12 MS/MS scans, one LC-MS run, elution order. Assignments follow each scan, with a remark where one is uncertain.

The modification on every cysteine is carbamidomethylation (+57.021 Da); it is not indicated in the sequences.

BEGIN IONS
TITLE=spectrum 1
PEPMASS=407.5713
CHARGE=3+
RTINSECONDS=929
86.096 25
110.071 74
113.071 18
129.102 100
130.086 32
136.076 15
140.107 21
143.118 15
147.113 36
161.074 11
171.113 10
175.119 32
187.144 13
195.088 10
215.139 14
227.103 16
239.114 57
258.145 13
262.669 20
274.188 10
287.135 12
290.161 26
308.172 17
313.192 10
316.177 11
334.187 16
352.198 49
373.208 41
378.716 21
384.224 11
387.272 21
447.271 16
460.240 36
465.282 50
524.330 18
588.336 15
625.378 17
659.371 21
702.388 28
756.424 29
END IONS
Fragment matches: 147.113 [y(1)]; 373.208 [y(3)]; 460.240 [y(4)]; 588.336 [y(5)]; 659.371 [y(6)]; 756.424 [y(7)]; 378.716 [y(7)(2+)]; 239.114 [b(2)]; 352.198 [b(3)]; 465.282 [b(4)]; 129.102 [y(1)-H2O]; 130.086 [y(1)-NH3]; 258.145 [y(2)-H2O]; 334.187 [b(3)-H2O]; 447.271 [b(4)-H2O]; 187.144 [int TI-CO]; 215.139 [int TI]; 227.103 [int PE]; 384.224 [int PAKS]; 86.096 [imm(L/I)]; 110.071 [imm(H)]
Suggested sequence: HTIIPAKSPEK
Confidence: 99%
PTMs: none | Cleavages seen: 8 of 10 | Source protein: Myoferlin (MYOF, Q9NZM1) | Position in protein: 1908-1918 | Order not fixed by the main ion series: H1-T2, P9-E10

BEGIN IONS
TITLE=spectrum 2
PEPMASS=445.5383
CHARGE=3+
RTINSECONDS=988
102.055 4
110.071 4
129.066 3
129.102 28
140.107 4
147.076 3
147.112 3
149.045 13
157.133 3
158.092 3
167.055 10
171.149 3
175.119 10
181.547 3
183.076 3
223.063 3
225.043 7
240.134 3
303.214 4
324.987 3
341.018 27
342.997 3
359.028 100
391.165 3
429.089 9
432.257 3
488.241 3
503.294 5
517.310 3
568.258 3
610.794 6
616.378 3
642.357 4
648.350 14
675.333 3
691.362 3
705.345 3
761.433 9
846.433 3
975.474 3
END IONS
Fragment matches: 175.119 [y(1)]; 303.214 [y(2)]; 432.257 [y(3)]; 503.294 [y(4)]; 616.378 [y(5)]; 846.433 [y(7)]; 975.474 [y(8)]; 488.241 [y(8)(2+)]; 568.258 [y(9)(2+)]; 158.092 [y(1)-NH3]; 183.076 [b(2)-NH3]; 102.055 [imm(E)]
Suggested sequence: AQCEDDLAEKR
Confidence: 90%
PTMs: only the fixed ones | Cleavages seen: 8 of 10 | Source protein: Aspartyl/asparaginyl beta-hydroxylase (ASPH, Q12797) | Position in protein: 382-392 | Order not fixed by the main ion series: A1-Q2

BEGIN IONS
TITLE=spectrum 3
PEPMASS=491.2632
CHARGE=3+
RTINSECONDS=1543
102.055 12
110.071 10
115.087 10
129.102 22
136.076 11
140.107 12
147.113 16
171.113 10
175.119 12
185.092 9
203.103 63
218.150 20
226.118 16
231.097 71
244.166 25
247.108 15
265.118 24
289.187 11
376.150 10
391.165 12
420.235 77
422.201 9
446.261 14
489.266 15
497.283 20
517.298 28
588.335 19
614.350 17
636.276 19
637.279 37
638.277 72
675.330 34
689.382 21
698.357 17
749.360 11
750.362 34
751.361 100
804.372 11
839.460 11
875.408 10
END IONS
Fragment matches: 147.113 [y(1)]; 218.150 [y(2)]; 289.187 [y(3)]; 489.266 [y(5)]; 675.330 [y(7)]; 804.372 [y(8)]; 875.408 [y(9)]; 129.102 [y(1)-H2O]; 102.055 [imm(E)]
Suggested sequence: QKIVQAEGEAEAAK
Confidence: 90%
PTMs: none | Cleavages seen: 7 of 13 | Source protein: Prohibitin-2 (PHB2, Q99623) | Position in protein: 223-236 | Order not fixed by the main ion series: Q1-Q5, G8-E9, A10-E11

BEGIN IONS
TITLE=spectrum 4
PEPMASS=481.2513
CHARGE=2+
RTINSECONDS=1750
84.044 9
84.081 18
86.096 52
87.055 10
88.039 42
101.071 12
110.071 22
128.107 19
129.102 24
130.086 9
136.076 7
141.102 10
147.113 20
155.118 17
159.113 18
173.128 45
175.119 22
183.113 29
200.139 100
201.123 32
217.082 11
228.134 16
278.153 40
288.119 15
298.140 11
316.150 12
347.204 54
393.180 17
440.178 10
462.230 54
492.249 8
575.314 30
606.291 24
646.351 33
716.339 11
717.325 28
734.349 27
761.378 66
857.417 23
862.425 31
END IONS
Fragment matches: 147.113 [y(1)]; 575.314 [y(5)]; 761.378 [y(7)]; 201.123 [b(2)]; 129.102 [y(1)-H2O]; 130.086 [y(1)-NH3]; 183.113 [b(2)-H2O]; 173.128 [a(2)]; 84.044 [imm(E-H2O)]; 84.081 [imm(K-NH3)]; 136.076 [imm(Y)]
Suggested sequence: TVEGYPAPK
Confidence: 65%
Lower-ranked matches: TDAVDSVVR (10%)
More than one sequence is compatible with the scan.
Likely interfering peptide: NLQNVDMK/2 at m/z 481.24, with 228.134 [b(2)]; 278.153 [y(2)]; 393.180 [y(3)]; 492.249 [y(4)]; 606.291 [y(5)]; 734.349 [y(6)]

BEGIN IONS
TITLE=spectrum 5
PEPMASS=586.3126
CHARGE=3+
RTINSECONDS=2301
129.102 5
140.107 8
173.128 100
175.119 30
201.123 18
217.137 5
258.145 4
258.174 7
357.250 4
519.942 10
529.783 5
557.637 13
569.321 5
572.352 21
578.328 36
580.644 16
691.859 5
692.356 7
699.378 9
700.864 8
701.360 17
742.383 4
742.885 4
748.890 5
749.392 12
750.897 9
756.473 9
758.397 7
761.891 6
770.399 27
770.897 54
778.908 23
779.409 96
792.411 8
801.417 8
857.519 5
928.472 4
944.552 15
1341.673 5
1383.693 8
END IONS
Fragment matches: 175.119 [y(1)]; 258.174 [y(4)(2+)]; 778.908 [y(15)(2+)]; 201.123 [b(2)]; 258.145 [b(3)]; 928.472 [b(9)]; 770.399 [y(15)-NH3(2+)]; 779.409 [b(8)-H2O]; 173.128 [a(2)]
Suggested sequence: SIGTANRPMGAGEALRR
Confidence: 90%
PTMs: none | Cleavages seen: 5 of 16 | Source protein: Interleukin enhancer-binding factor 3 (ILF3, Q12906) | Position in protein: 258-274 | Order not fixed by the main ion series: S1-I2, T4-M9, G10-E13, A14-R16

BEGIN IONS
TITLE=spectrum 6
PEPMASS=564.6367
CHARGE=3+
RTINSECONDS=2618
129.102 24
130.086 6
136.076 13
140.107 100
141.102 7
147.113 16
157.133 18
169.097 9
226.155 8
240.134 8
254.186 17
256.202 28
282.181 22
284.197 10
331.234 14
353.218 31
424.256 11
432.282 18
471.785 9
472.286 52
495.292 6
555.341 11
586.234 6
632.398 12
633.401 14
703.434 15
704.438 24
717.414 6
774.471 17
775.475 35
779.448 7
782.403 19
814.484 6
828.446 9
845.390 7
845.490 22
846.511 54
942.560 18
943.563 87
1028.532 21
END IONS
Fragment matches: 147.113 [y(1)]; 782.403 [y(13)(2+)]; 226.155 [b(2)]; 129.102 [y(1)-H2O]; 130.086 [y(1)-NH3]; 136.076 [imm(Y)]
Suggested sequence: KPPKPQLMANYYNK
Confidence: 60%
Likely interfering peptide: APLAAPFKRR/2 at m/z 563.85, with 169.097 [b(2)]; 282.181 [b(3)]; 353.218 [b(4)]; 424.256 [b(5)]; 703.434 [y(5)]; 774.471 [y(6)]

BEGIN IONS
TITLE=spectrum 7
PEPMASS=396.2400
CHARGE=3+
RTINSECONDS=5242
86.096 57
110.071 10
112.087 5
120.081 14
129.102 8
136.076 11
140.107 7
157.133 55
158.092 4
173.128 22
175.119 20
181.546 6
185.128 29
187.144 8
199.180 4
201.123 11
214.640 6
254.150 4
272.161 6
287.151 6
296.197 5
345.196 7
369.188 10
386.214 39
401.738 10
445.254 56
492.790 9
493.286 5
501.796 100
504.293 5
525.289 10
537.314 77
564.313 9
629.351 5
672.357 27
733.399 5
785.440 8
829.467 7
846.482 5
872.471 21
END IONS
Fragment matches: 175.119 [y(1)]; 386.214 [y(4)]; 345.196 [y(6)(2+)]; 401.738 [y(7)(2+)]; 445.254 [y(8)(2+)]; 501.796 [y(9)(2+)]; 537.314 [y(10)(2+)]; 185.128 [b(2)]; 158.092 [y(1)-NH3]; 369.188 [y(4)-NH3]; 525.289 [y(5)-NH3]; 672.357 [y(6)-NH3]; 785.440 [y(7)-NH3]; 872.471 [y(8)-NH3]; 492.790 [y(9)-H2O(2+)]; 493.286 [y(9)-NH3(2+)]; 157.133 [a(2)]; 173.128 [int LS-CO]; 201.123 [int LS]; 254.150 [int ALS-H2O]; 272.161 [int ALS]; 504.293 [int SLFR]; 86.096 [imm(L/I)]; 112.087 [imm(R-NH3)]; 120.081 [imm(F)]
Suggested sequence: LALSLFRPGGR
Confidence: 99%
PTMs: none | Cleavages seen: 7 of 10 | Source protein: Splicing factor, arginine/serine-rich 19 (SCAF1, Q9H7N4) | Position in protein: 405-415 | Order not fixed by the main ion series: F6-R7, P8-G10

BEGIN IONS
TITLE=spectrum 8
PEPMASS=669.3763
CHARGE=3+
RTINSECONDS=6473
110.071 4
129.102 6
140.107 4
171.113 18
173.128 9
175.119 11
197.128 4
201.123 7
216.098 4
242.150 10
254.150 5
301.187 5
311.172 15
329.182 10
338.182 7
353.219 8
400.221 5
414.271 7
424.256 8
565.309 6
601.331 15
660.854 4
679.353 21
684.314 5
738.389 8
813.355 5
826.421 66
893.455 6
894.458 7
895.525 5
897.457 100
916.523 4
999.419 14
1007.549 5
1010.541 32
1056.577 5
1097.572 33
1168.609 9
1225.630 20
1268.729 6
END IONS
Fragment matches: 175.119 [y(1)]; 601.331 [y(5)]; 738.389 [y(6)]; 1007.549 [y(9)]; 400.221 [b(9)(2+)]; 1056.577 [b(12)]; 1268.729 [b(14)]; 110.071 [imm(H)]
Suggested sequence: RAGLGSGLSLSGLVHPELSR
Confidence: 90%
PTMs: none | Cleavages seen: 6 of 19 | Source protein: Very long-chain specific acyl-CoA dehydrogenase, mitochondrial (ACADVL, P49748) | Position in protein: 512-531 | Order not fixed by the main ion series: R1-S9, L10-S11, L13-V14, P16-S19
Likely interfering peptide: LGASLAFNNIYR/2 at m/z 669.86, with 171.113 [b(2)]; 242.150 [b(3)]; 329.182 [b(4)]; 338.182 [y(2)]; 565.309 [y(4)]; 679.353 [y(5)]; 826.421 [y(6)]; 897.457 [y(7)]; 1010.541 [y(8)]; 1097.572 [y(9)]; 1168.609 [y(10)]; 1225.630 [y(11)]

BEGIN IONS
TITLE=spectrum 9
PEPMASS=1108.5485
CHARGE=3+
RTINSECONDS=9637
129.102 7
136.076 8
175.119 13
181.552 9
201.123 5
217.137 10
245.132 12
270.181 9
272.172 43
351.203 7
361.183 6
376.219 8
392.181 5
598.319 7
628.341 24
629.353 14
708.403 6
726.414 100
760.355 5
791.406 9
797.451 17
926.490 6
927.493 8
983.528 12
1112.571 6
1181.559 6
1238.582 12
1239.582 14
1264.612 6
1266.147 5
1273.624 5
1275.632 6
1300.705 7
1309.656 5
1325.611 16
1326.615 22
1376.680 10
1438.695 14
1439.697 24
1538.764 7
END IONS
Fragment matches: 376.219 [y(3)]; 726.414 [y(7)]; 797.451 [y(8)]; 983.528 [y(9)]; 1112.571 [y(10)]; 1275.632 [y(11)]; 1376.680 [y(12)]; 245.132 [b(2)]; 1273.624 [b(12)]; 129.102 [y(1)-H2O]; 708.403 [y(7)-H2O]; 1309.656 [y(24)-H2O(2+)]; 217.137 [a(2)]; 201.123 [int VT]; 351.203 [int PPGV]; 136.076 [imm(Y)]
Suggested sequence: MIMTNPIATGKDPTFDTITYEWAPPGVTQK
Confidence: 90%
PTMs: none | Cleavages seen: 9 of 29 | Source protein: LIM and cysteine-rich domains protein 1 (LMCD1, Q9NZU5) | Position in protein: 99-128 | Order not fixed by the main ion series: M1-I2, M3-D12, P13-I18, P24-V27, T28-K30
Likely interfering peptide: DLYANTVLSGGTTMYPGIADR/2 at m/z 1108.04, with 175.119 [y(1)]; 361.183 [y(3)]; 392.181 [b(3)]; 628.341 [y(6)]; 791.406 [y(7)]; 1181.559 [y(11)]; 1238.582 [y(12)]; 1325.611 [y(13)]; 1438.695 [y(14)]

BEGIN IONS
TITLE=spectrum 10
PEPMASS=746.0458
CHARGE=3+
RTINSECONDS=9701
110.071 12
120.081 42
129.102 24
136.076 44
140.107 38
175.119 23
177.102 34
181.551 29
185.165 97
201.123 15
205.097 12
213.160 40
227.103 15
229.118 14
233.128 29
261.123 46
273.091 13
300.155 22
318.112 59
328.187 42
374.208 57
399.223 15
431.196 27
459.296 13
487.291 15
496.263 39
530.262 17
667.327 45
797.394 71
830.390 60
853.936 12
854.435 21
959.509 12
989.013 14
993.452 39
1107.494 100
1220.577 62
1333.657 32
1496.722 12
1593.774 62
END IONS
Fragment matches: 175.119 [y(1)]; 496.263 [y(4)]; 667.327 [y(6)]; 830.390 [y(7)]; 993.452 [y(8)]; 1107.494 [y(9)]; 1220.577 [y(10)]; 1333.657 [y(11)]; 1496.722 [y(12)]; 1593.774 [y(13)]; 797.394 [y(13)(2+)]; 853.936 [y(14)(2+)]; 213.160 [b(2)]; 328.187 [b(3)]; 399.223 [b(4)]; 530.262 [b(5)]; 185.165 [a(2)]; 201.123 [int LD-CO]; 229.118 [int LD]; 233.128 [int PY-CO]; 261.123 [int PY]; 300.155 [int LDA]; 318.112 [int DAM]; 374.208 [int LPY]; 431.196 [int LDAM]; 487.291 [int LPYL]; 110.071 [imm(H)]; 136.076 [imm(Y)]; 854.435 [y(14)(2+) 13C]
Suggested sequence: VLDAMLPYLINYYGNPHSR
Confidence: 99%
PTMs: none | Cleavages seen: 14 of 18 | Source protein: Cysteine desulfurase (NFS1, Q9Y697) | Position in protein: 73-91 | Order not fixed by the main ion series: V1-L2, G14-N15, P16-S18

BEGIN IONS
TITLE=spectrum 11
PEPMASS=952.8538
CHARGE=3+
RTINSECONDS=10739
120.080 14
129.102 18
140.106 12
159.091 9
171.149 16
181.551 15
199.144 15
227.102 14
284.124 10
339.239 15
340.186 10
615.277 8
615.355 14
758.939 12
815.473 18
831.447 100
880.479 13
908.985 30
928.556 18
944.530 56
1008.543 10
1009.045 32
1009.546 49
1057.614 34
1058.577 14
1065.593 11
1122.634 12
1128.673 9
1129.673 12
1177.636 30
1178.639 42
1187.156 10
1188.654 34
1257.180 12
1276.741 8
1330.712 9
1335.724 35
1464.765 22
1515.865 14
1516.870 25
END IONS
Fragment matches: 615.355 [y(6)]; 815.473 [y(8)]; 928.556 [y(9)]; 1128.673 [y(11)]; 831.447 [y(15)(2+)]; 1008.543 [y(19)(2+)]; 199.144 [b(2)]; 129.102 [y(1)-H2O]; 171.149 [a(2)]; 284.124 [int GPE]; 340.186 [int PEL]; 120.080 [imm(F)]; 1129.673 [y(11) 13C]
Suggested sequence: VVFGPELVSLGPEEQFTVLSLSAGRPK
Confidence: 90%
PTMs: none | Cleavages seen: 7 of 26 | Source protein: Major vault protein (MVP, Q14764) | Position in protein: 480-506 | Order not fixed by the main ion series: F3-V8, S9-P12, E13-F16, T17-V18, S20-L21, S22-K27

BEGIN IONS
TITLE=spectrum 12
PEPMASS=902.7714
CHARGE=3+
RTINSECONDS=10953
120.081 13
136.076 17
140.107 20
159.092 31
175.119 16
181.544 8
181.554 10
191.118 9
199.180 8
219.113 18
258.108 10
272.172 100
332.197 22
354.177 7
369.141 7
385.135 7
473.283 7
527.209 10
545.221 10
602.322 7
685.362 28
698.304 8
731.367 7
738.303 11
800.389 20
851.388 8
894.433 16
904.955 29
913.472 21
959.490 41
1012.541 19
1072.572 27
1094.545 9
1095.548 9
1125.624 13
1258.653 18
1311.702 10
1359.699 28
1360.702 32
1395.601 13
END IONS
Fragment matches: 175.119 [y(1)]; 272.172 [y(2)]; 685.362 [y(6)]; 800.389 [y(7)]; 913.472 [y(8)]; 1012.541 [y(9)]; 1125.624 [y(10)]; 1311.702 [y(11)]; 258.108 [b(3)]; 545.221 [b(6)]; 1395.601 [b(14)]; 369.141 [b(4)-H2O]; 527.209 [b(6)-H2O]; 354.177 [int PQQ]; 385.135 [int PGDD]; 159.092 [imm(W)]
Suggested sequence: EAGEASPGDDPQQLWLVLDGIQDPR
Confidence: 90%
PTMs: none | Cleavages seen: 10 of 24 | Source protein: rRNA methyltransferase 1, mitochondrial (MRM1, Q6IN84) | Position in protein: 133-157 | Order not fixed by the main ion series: E1-G3, E4-S6, P7-L14, G20-D23
Likely interfering peptide: YFTQGNCVNLTEALSLYEEQLGR/3 at m/z 902.43, with 473.283 [y(4)]; 602.322 [y(5)]; 731.367 [y(6)]; 894.433 [y(7)]; 1094.545 [y(9)]

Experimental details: The study covers Escherichia coli and Homo sapiens. Conditions of this sample: strain: A549; material: cells; treatment: 4% formaldehyde fixation; dose: 1 mM labeling reagent; time: 30 min labeling; medium: Ham's F-12K with 10% FBS. Protease: trypsin. These are HCD spectra acquired on Orbitrap Eclipse.